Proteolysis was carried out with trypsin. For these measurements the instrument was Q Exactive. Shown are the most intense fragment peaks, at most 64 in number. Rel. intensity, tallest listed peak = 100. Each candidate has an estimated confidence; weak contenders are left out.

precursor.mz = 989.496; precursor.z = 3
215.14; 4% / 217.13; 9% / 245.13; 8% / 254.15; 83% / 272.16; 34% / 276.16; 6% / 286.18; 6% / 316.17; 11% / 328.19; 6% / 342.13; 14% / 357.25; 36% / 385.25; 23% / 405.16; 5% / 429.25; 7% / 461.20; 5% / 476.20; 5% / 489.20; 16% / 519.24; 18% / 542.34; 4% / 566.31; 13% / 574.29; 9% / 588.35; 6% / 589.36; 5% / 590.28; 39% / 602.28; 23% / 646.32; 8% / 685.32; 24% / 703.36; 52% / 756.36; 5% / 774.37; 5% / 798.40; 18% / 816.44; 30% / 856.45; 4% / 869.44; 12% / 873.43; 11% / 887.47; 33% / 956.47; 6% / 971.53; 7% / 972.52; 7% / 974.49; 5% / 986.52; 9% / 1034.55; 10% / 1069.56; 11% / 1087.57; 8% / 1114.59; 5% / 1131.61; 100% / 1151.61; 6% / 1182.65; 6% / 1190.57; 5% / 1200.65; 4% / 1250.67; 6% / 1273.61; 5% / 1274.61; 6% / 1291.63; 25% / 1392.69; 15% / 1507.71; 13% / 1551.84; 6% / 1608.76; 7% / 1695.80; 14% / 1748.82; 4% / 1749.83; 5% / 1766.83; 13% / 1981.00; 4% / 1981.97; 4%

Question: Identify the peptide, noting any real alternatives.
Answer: VTAIPEDFITIASTDTC[Carbamidomethyl]PFAIIANEEK (99%)

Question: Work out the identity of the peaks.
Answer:
  215.14 int. IT
  217.13 int. PF-CO
  245.13 int. PF
  254.15 b3-H2O
  272.16 b3
  276.16 y2
  286.18 int. TAI
  316.17 int. PFA
  342.13 int. PED
  357.25 a4
  385.25 b4
  405.16 int. C[Carbamidomethyl]PF
  429.25 int. PFAI
  476.20 int. C[Carbamidomethyl]PFA
  489.20 int. PEDF
  519.24 y4
  542.34 int. PFAII
  566.31 y10²⁺
  590.28 y5
  602.28 int. PEDFI
  646.32 y11²⁺
  703.36 y6
  816.44 y7
  873.43 b8
  887.47 y8
  956.47 y26³⁺
  986.52 b9
  1034.55 y9
  1069.56 b10-H2O
  1087.57 b10
  1114.59 y10-NH3
  1131.61 y10
  1182.65 b11-H2O
  1200.65 b11
  1273.61 y11-H2O
  1274.61 y11-NH3
  1291.63 y11
  1392.69 y12
  1507.71 y13
  1608.76 y14
  1695.80 y15
  1748.82 y16-H2O
  1749.83 y16-NH3
  1766.83 y16